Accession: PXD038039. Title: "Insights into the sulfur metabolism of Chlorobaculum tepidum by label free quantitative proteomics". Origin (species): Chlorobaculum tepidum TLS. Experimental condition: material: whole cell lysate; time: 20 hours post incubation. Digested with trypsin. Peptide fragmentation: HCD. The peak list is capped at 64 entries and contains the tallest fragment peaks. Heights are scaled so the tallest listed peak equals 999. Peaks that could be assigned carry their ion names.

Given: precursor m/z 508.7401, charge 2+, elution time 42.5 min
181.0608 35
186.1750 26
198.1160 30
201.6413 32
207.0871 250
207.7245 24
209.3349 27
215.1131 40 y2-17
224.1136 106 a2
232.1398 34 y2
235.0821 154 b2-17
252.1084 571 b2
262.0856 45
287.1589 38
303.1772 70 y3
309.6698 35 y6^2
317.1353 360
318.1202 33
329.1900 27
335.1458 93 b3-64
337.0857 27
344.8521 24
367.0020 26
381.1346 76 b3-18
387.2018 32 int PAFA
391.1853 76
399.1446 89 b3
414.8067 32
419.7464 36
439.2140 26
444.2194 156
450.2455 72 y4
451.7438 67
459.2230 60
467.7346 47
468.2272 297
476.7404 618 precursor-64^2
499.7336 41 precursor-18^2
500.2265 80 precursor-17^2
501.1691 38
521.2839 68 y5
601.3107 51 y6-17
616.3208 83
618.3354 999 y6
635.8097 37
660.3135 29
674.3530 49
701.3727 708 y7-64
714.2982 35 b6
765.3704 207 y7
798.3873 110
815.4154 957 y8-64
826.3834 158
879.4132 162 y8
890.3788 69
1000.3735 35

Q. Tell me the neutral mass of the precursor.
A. That works out to 1015.466 Da: (m/z − 1.00728) × 2.

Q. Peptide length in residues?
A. It has 9 residues.

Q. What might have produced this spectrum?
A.
  HNM[Oxidation]PAFAGR - 0.99